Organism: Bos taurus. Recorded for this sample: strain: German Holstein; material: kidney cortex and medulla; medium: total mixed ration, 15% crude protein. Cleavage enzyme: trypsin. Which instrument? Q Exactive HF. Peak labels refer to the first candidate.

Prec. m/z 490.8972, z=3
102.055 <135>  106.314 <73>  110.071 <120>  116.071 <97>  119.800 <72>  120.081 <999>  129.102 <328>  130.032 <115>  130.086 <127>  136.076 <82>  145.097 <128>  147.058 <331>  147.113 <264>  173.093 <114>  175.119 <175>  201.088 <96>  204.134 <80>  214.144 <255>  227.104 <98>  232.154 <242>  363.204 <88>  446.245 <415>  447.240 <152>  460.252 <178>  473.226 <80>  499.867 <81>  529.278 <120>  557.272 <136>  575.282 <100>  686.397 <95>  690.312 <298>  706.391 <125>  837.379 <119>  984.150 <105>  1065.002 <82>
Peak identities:
  147.113 y1 +K
  446.245 y4 +PAM
  575.282 y5 +E
  690.312 y6 +D
  837.379 y7 +F
  363.204 b3 +KSF
  460.252 b4 +P
  129.102 y1-H2O
  130.086 y1-NH3
  557.272 y5-H2O
  227.104 int. EP
  102.055 imm(E)
  120.081 imm(F)
Ranking:
#1 KSFPC[+71.0371]FDEPAMK: firm
PTMs: propionamide on C5; Monoisotopic mass: 1469.6683 Da; Precursor mass error: +1.0 ppm; Cleavages seen: 7 of 11; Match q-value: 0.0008; Residues whose order the peaks leave open: K1-F3, P9-M11